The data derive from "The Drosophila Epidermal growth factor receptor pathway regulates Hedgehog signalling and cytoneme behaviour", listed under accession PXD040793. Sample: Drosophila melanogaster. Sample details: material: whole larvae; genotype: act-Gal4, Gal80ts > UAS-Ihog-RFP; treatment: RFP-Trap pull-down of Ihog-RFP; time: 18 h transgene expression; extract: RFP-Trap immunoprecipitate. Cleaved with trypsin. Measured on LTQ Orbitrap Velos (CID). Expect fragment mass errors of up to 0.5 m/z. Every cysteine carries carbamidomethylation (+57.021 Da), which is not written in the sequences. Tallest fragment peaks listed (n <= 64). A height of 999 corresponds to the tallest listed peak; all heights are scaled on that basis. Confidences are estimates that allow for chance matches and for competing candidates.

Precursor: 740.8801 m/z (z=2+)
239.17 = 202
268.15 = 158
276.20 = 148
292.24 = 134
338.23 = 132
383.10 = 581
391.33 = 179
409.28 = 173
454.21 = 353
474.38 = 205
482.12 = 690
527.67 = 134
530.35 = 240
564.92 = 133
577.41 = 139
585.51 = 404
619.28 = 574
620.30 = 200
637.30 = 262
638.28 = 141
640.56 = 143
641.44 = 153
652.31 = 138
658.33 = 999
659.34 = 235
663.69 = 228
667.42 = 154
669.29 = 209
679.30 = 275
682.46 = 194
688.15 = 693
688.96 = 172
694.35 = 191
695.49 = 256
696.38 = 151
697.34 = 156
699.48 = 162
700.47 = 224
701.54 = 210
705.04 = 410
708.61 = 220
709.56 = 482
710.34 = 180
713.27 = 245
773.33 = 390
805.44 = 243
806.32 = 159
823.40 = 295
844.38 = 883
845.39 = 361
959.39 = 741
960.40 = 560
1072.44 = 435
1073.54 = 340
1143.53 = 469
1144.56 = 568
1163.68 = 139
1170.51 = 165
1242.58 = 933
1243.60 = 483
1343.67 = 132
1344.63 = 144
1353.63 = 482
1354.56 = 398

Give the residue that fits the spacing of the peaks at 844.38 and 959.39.
Observed difference: 115.01. Matching residue: aspartate (D). Residue mass: 115.03.

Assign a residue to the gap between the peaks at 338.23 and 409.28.
Gap 71.05: alanine (A), residue mass 71.04.

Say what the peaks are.
530.35 y4, 658.33 y5 +Q, 773.33 y6 +D, 844.38 y7 +A, 959.39 y8 +D, 1072.44 y9 +L, 1143.53 y10 +A, 1242.58 y11 +V, 1343.67 y12 +T, 239.17 b2 +HT, 338.23 b3 +V, 409.28 b4 +A, 637.30 b6 +LD, 823.40 b8 +AD, 619.28 b6-H2O, 620.30 b6-H2O iso1, 638.28 b6 iso1, 659.34 y5 iso1, 845.39 y7 iso1, 960.40 y8 iso1, 1073.54 y9 iso1, 1243.60 y11 iso1

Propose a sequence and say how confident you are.
1) HTVALDADQNQIR: 99%